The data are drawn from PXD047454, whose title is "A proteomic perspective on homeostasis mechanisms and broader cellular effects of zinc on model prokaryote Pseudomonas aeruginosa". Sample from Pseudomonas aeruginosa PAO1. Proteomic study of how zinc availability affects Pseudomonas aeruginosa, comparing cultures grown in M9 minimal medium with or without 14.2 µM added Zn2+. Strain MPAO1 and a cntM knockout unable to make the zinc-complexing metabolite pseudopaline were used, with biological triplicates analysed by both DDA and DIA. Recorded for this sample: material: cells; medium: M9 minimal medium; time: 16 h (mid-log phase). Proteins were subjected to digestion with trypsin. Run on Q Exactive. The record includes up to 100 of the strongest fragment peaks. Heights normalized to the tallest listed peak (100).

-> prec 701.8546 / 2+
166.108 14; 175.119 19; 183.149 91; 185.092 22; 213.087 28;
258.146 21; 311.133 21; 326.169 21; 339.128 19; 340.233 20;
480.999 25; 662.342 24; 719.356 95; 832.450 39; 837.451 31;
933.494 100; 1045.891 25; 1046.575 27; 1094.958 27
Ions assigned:
- y6, 662.342
- y7 +G, 719.356
- y8 +L, 832.450
- y9 +T, 933.494
- y10 +I, 1046.575
- b4-H2O, 339.128
- int. SP, 185.092
- int. LGS, 258.146
Shortlist:
1. GDSPITLGSLDEAK (90%)
PTMs: none; Monoisotopic mass: 1401.6987 Da; Mass error: -2.9 ppm; Share of listed intensity explained: 52%; Bonds covered: 5 of 13; Source protein: Solute-binding protein family 3/N-terminal domain-containing protein (PA5138, Q9HU46); Location: 126-139; Species: Pseudomonas aeruginosa; Observed mass: 1401.695 Da